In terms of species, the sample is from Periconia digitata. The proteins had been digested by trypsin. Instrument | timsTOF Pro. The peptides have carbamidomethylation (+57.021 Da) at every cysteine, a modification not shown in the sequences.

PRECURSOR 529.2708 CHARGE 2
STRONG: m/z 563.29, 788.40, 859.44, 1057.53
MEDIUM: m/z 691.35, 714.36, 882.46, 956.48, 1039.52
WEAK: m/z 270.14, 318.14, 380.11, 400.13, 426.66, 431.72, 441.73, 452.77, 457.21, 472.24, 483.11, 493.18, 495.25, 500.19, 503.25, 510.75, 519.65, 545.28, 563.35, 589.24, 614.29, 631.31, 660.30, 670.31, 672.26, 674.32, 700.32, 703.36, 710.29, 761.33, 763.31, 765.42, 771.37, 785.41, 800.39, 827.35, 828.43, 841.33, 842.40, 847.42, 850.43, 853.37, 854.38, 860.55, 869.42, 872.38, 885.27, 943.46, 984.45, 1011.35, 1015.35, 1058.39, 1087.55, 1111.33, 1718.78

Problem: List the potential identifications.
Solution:
1) TPAPQPGYAR, 99%

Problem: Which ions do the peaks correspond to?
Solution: 270.14: b3, 495.25: b5, 563.29: y5, 631.31: b7-H2O, 674.32: y6-NH3, 691.35: y6, 771.37: y7-NH3, 788.40: y7, 842.40: y8-NH3, 859.44: y8, 956.48: y9, 1057.53: p

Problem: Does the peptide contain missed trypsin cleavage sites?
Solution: None.